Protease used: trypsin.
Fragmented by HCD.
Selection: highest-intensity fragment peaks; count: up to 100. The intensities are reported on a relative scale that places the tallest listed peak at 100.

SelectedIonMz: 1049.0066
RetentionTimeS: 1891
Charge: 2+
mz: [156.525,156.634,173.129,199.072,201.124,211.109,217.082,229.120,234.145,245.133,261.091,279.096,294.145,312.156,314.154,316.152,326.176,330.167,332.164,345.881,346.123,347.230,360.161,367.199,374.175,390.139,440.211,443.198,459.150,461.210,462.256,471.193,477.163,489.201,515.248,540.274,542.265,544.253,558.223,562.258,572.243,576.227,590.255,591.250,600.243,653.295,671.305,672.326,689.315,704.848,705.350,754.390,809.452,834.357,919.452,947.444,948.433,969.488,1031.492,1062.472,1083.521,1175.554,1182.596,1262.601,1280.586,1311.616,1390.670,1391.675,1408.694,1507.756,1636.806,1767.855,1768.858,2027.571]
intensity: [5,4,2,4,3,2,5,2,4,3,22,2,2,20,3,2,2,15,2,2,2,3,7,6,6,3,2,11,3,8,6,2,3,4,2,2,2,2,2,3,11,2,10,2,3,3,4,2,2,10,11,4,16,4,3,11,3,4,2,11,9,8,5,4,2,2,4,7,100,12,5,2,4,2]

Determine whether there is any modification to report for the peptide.
Yep: carbamidomethylation on C11.

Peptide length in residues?
Peptide length = 18 residues.

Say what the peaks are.
173.129 (internal-SI-CO); 199.072 (b2-H2O); 201.124 (internal-SI); 211.109 (internal-EV-H2O); 217.082 (b2); 229.120 (internal-EV); 234.145 (y2); 245.133 (internal-IM); 261.091 (internal-ME); 312.156 (b3-H2O); 314.154 (internal-SIM-H2O); 316.152 (internal-DIS); 330.167 (b3); 332.164 (internal-SIM); 347.230 (y3); 360.161 (internal-MEV); 374.175 (internal-IME); 440.211 (internal-PEVN); 443.198 (b4-H2O); 461.210 (b4); 462.256 (y4); 542.265 (y9^2+); 562.258 (a5); 572.243 (b5-H2O); 590.255 (b5); 600.243 (internal-PEVNC[Carbamidomethyl]); 671.305 (b6-H2O); 689.315 (b6); 704.848 (y12^2+); 705.350 (y12^2+ 13C); 754.390 (y13^2+); 809.452 (y7); 969.488 (y8); 1083.521 (y9); 1182.596 (y10); 1390.670 (y12-H2O); 1391.675 (y12-NH3); 1408.694 (y12); 1507.756 (y13); 1636.806 (y14); 1767.855 (y15); 1768.858 (y15 13C)

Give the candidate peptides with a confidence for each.
ESIMEVPEVNC[Carbamidomethyl]PHIDISK
Match confidence: confident, 99%
Lower-ranked matches: none found

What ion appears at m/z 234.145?
m/z 234.145, ion y2, the last 2 residues (SK), charge 1+.